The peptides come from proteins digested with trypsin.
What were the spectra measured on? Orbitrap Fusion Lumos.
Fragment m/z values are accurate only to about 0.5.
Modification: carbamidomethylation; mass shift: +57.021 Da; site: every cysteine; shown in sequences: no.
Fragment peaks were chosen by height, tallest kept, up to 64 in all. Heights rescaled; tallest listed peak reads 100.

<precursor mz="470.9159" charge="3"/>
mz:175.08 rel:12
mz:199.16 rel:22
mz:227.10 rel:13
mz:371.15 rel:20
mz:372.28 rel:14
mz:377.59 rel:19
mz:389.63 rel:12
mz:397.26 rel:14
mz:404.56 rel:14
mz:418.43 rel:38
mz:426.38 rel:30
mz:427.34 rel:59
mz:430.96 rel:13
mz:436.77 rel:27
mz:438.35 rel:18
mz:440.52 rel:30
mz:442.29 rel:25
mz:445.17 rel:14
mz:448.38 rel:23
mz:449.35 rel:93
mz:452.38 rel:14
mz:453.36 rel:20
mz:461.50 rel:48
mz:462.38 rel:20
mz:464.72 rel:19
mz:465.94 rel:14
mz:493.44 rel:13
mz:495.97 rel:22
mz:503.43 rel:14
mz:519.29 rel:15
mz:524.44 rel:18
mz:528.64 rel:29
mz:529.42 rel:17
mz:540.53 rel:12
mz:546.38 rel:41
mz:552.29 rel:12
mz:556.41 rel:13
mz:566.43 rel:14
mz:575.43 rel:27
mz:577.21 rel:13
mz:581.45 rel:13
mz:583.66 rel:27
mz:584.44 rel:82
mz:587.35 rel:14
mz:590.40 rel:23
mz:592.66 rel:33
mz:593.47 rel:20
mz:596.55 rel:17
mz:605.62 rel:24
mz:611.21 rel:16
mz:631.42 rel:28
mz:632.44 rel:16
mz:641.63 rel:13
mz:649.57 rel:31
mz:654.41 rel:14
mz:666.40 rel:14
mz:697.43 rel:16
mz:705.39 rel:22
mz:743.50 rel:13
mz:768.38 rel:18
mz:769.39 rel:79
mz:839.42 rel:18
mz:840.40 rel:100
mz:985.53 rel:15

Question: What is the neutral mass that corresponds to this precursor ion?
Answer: In daltons, 1409.726, from (m/z − 1.00728) × 3.

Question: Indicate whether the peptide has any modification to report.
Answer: None to report.

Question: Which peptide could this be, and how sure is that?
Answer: {"LLQATDHGGGQSVK": "99%"}

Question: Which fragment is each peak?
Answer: 461.50: y4+, 575.43: y6+, 769.39: y8+, 985.53: y10+, 493.44: y10++, 592.66: y12++, 649.57: y13++, 227.10: b2+, 426.38: b4+, 583.66: b12++, 462.38: y4+ isotope

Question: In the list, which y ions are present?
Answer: y4, y6, y8, y10, y12 and y13.